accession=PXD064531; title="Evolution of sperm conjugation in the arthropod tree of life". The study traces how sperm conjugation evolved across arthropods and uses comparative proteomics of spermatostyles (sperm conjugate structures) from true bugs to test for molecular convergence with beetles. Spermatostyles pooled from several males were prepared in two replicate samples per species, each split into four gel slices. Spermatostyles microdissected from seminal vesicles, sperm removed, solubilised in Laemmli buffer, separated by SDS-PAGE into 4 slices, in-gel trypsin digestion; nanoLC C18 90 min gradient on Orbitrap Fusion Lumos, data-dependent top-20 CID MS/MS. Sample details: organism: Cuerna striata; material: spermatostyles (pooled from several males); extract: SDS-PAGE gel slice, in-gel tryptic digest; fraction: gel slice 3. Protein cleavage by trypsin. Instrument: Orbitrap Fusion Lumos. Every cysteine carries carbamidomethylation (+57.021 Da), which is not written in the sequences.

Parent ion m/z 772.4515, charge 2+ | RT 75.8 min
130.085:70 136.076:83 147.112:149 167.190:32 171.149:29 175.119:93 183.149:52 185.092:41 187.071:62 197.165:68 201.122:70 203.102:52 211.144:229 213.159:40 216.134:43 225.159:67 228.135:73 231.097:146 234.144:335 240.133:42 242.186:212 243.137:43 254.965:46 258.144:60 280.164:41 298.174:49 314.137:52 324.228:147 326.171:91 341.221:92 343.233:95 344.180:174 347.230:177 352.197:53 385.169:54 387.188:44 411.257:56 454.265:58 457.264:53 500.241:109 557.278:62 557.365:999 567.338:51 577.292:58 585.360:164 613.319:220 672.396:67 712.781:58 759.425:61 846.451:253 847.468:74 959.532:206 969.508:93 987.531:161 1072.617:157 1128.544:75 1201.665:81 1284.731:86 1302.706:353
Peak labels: y1 +K 147.112, y2 +S 234.144, y3 +I 347.230, y5 +PL 557.365, y6 +D 672.396, y7 +S 759.425, y8 +S 846.451, y9 +L 959.532, y10 +L 1072.617, y11 +E 1201.665, y12 +T 1302.706, b2 +LK 242.186, b3 +T 343.233, b5 +EL 585.360, b9 987.531, y1-NH3 130.085, y2-H2O 216.134, b2-NH3 225.159, b4-H2O 454.265, b9-H2O 969.508, PL-CO internal 183.149, LS internal 201.122, TE-CO internal 203.102, PL internal 211.144, TE internal 231.097, PLI internal 324.228, DPL internal 326.171, TEL internal 344.180, PLIS internal 411.257, TELL internal 457.264
First choice: LKTELLSSDPLISK [99%]
PTMs: none
Molecular formula: C69H122N16O23
Mass error: +1.0 ppm
Share of listed intensity explained: 72%
Protein match: Condensin complex subunit 1 C-terminal domain-containing protein (g.12729, A0A1B6ESR5)
Precursor neutral mass: 1542.888 Da
Order not shown by the fragments: L1-K2, P10-L11